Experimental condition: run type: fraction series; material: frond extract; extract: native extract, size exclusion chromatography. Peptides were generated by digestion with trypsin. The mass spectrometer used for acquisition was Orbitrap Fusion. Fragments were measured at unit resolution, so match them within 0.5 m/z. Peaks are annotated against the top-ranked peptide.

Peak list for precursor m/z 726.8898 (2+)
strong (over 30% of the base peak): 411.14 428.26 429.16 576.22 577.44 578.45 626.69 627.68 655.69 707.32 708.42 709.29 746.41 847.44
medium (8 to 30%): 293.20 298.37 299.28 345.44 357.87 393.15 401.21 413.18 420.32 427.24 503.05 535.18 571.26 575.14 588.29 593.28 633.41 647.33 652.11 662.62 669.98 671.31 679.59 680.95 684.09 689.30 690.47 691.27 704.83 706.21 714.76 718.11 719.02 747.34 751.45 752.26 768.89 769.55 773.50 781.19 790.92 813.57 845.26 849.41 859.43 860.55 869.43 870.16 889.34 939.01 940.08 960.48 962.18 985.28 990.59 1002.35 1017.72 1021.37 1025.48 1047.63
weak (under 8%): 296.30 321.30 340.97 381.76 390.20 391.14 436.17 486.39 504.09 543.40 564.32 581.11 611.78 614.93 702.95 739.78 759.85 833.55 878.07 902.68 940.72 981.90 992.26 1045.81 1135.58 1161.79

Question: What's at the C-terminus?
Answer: Lysine, K.

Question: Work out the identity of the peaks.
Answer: b2 293.20; y3-H2O 390.20; y5 576.22; y11^2 581.11; b5-H2O 588.29; y12^2 662.62; y6 or b6-H2O 689.30; b6 707.32; precursor-H2O^2 718.11; y7 746.41; y7 M+1 747.34; y8 847.44; b8-H2O 859.43; b8-H2O M+1 860.55; y9 960.48; y10 1047.63

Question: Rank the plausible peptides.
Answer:
#1 EYLSITGIPAFNK | 0.99

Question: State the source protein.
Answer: Aspartate aminotransferase (KP509_39G043800, A0A8T2Q0S4), residues 107 to 119.

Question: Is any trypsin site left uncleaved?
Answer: No missed cleavages.

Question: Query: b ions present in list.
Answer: b2 and b6.

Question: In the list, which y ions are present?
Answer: y5, y7, y8, y9, y10, y11 and y12.